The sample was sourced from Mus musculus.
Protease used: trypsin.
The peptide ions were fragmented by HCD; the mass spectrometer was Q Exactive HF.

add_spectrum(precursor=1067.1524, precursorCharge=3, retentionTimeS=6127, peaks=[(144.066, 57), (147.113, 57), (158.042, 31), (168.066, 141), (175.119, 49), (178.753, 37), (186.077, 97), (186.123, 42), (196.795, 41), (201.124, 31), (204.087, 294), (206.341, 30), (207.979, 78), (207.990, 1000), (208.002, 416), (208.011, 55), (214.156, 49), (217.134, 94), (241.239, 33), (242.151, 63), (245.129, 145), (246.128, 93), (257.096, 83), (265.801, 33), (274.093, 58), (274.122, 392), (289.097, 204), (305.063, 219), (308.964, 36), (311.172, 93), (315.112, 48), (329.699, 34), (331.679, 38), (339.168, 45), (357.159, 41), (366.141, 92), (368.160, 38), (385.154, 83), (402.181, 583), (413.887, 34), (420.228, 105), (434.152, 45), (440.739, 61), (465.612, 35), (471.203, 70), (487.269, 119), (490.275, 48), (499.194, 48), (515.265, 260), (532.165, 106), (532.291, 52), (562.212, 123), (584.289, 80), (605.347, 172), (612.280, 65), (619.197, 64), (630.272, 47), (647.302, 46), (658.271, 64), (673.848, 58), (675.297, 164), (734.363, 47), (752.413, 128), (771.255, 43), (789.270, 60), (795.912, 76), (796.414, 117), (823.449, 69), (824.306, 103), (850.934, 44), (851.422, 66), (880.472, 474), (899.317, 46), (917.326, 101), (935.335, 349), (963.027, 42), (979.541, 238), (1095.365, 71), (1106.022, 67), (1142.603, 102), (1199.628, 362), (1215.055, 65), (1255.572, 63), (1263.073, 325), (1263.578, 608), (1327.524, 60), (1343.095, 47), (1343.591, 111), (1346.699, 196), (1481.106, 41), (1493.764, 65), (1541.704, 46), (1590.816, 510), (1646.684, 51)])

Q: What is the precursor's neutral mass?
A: 3198.435 Da, i.e. (m/z − 1.00728) × 3.

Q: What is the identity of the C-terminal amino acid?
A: Residue: lysine (K).

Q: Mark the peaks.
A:
y1 +K: 147.113
y3 +C(+57.02)L: 420.228
y4 +K(+57.02): 605.347
y5 +F: 752.413
y6 +A: 823.449
y7 +G: 880.472
y7++: 440.739
y8 +V: 979.541
y8++: 490.275
y9 +Y: 1142.603
y10 +G: 1199.628
y11 +F: 1346.699
y11++: 673.848
y12 +F: 1493.764
y13 +P: 1590.816
y13++: 795.912
y19++: 1106.022
y22++ +PGC(+57.02): 1263.073
y23++ +C(+57.02): 1343.095
b2 +LC(+57.02): 274.122
b3 +Q: 402.181
b4 +L: 515.265
b5 +C(+57.02): 675.297
y14-NH3++: 851.422
b3-NH3: 385.154
b5-NH3: 658.271
a2: 246.128
a4: 487.269
a5: 647.302
internal QL-CO: 214.156
internal PF-CO: 217.134
internal QL: 242.151
internal PF: 245.129
internal C(+57.02)Q: 289.097
internal C(+57.02)PG: 315.112
internal FGY: 368.160
internal PGC(+57.02)GC(+57.02): 532.165
internal C(+57.02)QLC(+57.02): 562.212
internal PFFGY: 612.280
internal PGC(+57.02)GC(+57.02)S: 619.197
y13++ 13C: 796.414
y22++ 13C: 1263.578
y23++ 13C: 1343.591

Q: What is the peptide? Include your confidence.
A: LC(+57.02)QLC(+57.02)PGC(+57.02)GC(+57.02)SSTQPFFGYVGAFK(+57.02)C(+57.02)LK
Estimated probability: 90%

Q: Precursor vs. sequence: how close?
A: The calculated m/z is 1067.1479, so the error is +4.3 ppm.

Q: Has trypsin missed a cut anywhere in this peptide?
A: It has none.

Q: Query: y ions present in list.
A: y1, y3, y4, y5, y6, y7, y8, y9, y10, y11, y12, y13, y19, y22 and y23.